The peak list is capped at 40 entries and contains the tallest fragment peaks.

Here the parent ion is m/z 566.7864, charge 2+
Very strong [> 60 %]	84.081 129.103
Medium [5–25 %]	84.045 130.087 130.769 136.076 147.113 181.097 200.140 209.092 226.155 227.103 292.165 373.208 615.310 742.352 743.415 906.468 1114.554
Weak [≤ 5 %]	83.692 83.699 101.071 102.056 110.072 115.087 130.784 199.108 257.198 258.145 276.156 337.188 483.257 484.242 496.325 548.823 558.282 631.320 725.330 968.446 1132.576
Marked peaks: 147.113 -> y1 +K | 276.156 -> y2 +E | 373.208 -> y3 +P | 615.310 -> y5 +NQ | 906.468 -> y7 +YK | 227.103 -> b2 +EP | 129.103 -> y1-H2O | 130.087 -> y1-NH3 | 258.145 -> y2-H2O | 483.257 -> y4-H2O | 484.242 -> y4-NH3 | 209.092 -> b2-H2O | 742.352 -> b6-H2O | 968.446 -> b8-H2O | 102.056 -> a1 | 199.108 -> a2 | 631.320 -> PYKNQ internal | 84.045 -> imm E-H2O | 84.081 -> imm K-NH3 | 101.071 -> imm Q | 136.076 -> imm Y
Match: EPYKNQPEK (prob. 99%)
Modifications: none | Molecular formula: C50H77N13O17 | Mass error: +1.9 ppm | Explained intensity: 73% | Cleavages seen: 5 of 8 | Protein's organism: Homo sapiens | Residues whose order the peaks leave open: E1-P2, Y3-K4, N5-Q6

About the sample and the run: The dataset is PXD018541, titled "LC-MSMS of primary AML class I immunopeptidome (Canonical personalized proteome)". The origin of the sample is Homo sapiens. The sample: material: leukemic blasts; clinical group: acute myeloid leukemia; extract: MHC class I peptides. Note that the peptides were measured with no protease digestion. The instrument in this experiment was Q Exactive HF.